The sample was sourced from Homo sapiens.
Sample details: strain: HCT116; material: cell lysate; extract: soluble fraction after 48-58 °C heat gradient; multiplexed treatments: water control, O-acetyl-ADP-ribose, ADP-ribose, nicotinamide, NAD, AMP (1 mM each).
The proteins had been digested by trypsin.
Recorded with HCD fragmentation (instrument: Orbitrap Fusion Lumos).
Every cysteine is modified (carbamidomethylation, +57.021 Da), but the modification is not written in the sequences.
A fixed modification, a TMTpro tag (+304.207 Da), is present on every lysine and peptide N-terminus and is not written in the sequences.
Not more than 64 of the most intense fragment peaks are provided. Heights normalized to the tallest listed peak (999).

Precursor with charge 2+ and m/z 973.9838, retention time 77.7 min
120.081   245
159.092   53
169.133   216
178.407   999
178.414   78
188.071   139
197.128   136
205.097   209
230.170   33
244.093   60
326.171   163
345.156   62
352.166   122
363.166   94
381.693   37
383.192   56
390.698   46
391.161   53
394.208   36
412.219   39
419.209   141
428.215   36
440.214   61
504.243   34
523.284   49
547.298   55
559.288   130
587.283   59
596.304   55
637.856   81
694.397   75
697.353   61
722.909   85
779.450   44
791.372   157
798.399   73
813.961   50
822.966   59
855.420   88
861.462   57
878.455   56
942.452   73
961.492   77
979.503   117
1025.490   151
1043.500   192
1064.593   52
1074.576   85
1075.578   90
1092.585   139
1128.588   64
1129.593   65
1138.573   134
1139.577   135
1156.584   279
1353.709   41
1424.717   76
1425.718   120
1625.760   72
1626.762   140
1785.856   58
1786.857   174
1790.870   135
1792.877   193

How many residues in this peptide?
It contains 16 residues.

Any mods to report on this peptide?
Modified: yes (oxidation on M3).

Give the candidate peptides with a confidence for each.
SGM[Oxidation]TTGSTLPVEGGFW (prob. 90%)

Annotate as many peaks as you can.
{"120.081": "F immonium", "159.092": "W immonium", "205.097": "y1", "244.093": "internal-EGG", "326.171": "internal-PVE", "352.166": "y2", "383.192": "internal-PVEG", "391.161": "internal-EGGF", "440.214": "internal-PVEGG", "587.283": "internal-PVEGGF", "596.304": "b3", "697.353": "b4", "791.372": "y7", "798.399": "b5", "855.420": "b6", "878.455": "b7-64", "942.452": "b7", "979.503": "b8-64", "1025.490": "b8-18", "1043.500": "b8", "1092.585": "b9-64", "1128.588": "a9", "1129.593": "a9 M+1", "1138.573": "b9-18", "1139.577": "b9-18 M+1", "1156.584": "b9"}

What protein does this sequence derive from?
L-xylulose reductase (DCXR, Q7Z4W1), residues 227 to 242.

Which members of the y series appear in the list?
y1, y2 and y7.

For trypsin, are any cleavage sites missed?
There are none.

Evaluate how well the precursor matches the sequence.
The m/z calculates to 973.9781, so the error is +5.9 ppm.